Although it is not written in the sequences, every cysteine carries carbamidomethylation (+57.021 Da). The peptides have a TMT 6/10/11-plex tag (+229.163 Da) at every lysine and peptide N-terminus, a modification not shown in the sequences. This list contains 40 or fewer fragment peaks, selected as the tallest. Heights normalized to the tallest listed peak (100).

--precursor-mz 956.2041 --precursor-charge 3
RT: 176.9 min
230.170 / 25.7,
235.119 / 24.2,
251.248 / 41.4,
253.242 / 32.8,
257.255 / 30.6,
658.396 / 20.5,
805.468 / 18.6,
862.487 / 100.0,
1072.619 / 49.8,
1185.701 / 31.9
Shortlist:
#1 SLVEFGPILPHSVGDEQEITIK, probability 0.60
Peak annotations: 230.17 whole tag | 235.12 internal PH | 658.40 b4 | 805.47 b5 | 862.49 b6 | 1072.62 b8 | 1185.70 b9

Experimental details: The sample under study is from Mytilus galloprovincialis. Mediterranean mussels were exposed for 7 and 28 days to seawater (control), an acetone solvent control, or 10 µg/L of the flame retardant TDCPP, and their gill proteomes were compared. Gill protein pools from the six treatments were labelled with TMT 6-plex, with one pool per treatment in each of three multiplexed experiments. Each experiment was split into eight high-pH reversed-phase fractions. Conditions of this sample: run type: fraction series; material: gills; mixed conditions: control, solvent control (acetone) and TDCPP 10 µg/L at 7 and 28 days; extract: high pH reversed-phase peptide fraction; fraction: fraction 5. Digested with trypsin. Acquired on LTQ Orbitrap Elite.